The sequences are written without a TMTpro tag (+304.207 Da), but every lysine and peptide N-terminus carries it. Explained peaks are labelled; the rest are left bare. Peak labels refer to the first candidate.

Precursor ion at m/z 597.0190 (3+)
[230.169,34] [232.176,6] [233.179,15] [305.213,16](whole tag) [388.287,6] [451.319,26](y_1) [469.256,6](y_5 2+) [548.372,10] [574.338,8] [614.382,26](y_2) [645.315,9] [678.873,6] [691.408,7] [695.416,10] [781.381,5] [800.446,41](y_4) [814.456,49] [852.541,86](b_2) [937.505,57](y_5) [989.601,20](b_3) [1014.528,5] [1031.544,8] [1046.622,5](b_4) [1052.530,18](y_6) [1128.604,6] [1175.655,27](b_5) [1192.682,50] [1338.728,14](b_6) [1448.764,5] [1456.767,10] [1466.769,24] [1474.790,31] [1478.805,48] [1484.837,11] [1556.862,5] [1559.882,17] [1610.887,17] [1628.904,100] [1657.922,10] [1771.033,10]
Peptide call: KDHGEYK (confidence 0.99)
PTMs: only the fixed ones; Formula: C62[13C]21H132N14[15N]6O22; Monoisotopic mass: 1788.0352 Da; Cleavages seen: 6 of 6; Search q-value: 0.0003; From protein: Myomesin 2 (Myom2, Q14BI5); Location: 1193-1199; Taxon: Mus musculus; Stretches of unproven order: none

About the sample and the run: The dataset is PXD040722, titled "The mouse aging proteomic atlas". Source species: Mus musculus. Conditions of this sample: strain: C57BL/6J; genotype: wild type; mixed in run: ages 6, 15, 24 and 30 months. The enzyme used for digestion was trypsin. Mass spectrometer used: Orbitrap Fusion Lumos.